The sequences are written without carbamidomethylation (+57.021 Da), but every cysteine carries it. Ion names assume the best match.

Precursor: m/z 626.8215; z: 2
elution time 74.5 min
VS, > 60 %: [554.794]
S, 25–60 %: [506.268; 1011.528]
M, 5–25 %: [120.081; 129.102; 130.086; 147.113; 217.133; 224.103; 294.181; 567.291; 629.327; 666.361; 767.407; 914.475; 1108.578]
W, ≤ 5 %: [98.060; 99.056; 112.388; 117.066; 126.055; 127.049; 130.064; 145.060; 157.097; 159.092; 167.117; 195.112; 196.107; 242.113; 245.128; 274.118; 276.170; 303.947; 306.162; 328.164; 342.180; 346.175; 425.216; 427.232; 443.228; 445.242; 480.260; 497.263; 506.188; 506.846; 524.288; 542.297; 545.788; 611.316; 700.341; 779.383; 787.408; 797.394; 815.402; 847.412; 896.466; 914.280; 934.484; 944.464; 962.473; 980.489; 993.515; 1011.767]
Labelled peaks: y1 +K 147.11; y2 +F 294.18; y3 +W 480.26; y4 +S 567.29; y5 +V 666.36; y6 +T 767.41; y7 +F 914.48; y8 +P 1011.53; y8 2+ 506.27; y9 +P 1108.58; y9 2+ 554.79; b2 +GS 145.06; b3 +P 242.11; y1-H2O 129.10; y1-NH3 130.09; y2-H2O 276.17; y7-H2O 896.47; y8-H2O 993.52; y8-H2O 2+ 497.26; y9-H2O 2+ 545.79; b2-H2O 127.05; b3-H2O 224.10; a2 117.07; internal-PP-CO 167.12; internal-PP 195.11; internal-PF-CO 217.13; internal-PF 245.13; internal-SW 274.12; internal-PFT-H2O 328.16; internal-PPF 342.18; internal-PFT 346.18; internal-PPFT 443.23; internal-PFTV 445.24; internal-PPFTV 542.30; internal-PPFTVS 629.33; imm. F 120.08; imm. W 159.09
Candidates: {"GSPPFTVSWFK": 0.99}
PTMs: none
Elemental formula: C62H85N13O15
Calculated mass: 1251.6288 Da
Explained intensity: 86%
Cleavages seen: 9 of 10
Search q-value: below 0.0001
Precursor neutral mass: 1251.628 Da

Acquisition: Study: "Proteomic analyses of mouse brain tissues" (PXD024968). Sample organism: Mus musculus. Protease for the digest: trypsin. Fragmentation was carried out by HCD, with Q Exactive HF as the instrument.